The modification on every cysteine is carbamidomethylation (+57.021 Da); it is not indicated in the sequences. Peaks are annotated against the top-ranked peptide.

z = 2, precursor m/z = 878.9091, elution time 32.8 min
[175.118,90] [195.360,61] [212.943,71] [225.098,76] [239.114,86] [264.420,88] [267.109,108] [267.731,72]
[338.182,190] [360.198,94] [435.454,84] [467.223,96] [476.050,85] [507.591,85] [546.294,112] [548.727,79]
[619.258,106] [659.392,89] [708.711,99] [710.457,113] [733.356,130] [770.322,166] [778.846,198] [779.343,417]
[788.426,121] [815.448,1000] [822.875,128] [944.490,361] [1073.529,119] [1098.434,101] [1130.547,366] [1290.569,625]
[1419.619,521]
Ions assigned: 175.118 -> y1 +R; 360.198 -> y3 +GQ; 546.294 -> y5 +SV; 659.392 -> y6 +L; 944.490 -> y10; 1073.529 -> y11 +E; 1130.547 -> y12 +G; 1290.569 -> y13 +C; 1419.619 -> y14 +E; 778.846 -> y15^2+ +H; 338.182 -> b3 +LSH; 467.223 -> b4 +E; 1098.434 -> b11; 770.322 -> y15-17^2+; 225.098 -> int. SH; 239.114 -> int. HE-28; 267.109 -> int. HE
Hits:
#1 LSHECGEGGGNLSVGQR | 0.99
Mods: only the fixed ones; Theoretical neutral mass: 1755.7958 Da; Error: +4.4 ppm; Explained intensity: 55%; Residues the ladder does not order: L1-S2, G8-N11, S13-V14, G15-Q16

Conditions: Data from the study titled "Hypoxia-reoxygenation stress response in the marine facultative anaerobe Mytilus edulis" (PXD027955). Sampled organism(s): Mytilus edulis. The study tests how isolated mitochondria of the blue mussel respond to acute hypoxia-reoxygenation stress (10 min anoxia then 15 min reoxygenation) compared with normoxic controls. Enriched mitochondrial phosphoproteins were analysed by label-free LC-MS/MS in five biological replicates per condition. Recorded for this sample: material: digestive gland mitochondria; extract: phosphoprotein enrichment; treatment: normoxic control. Digest: trypsin. Data acquired on Q Exactive.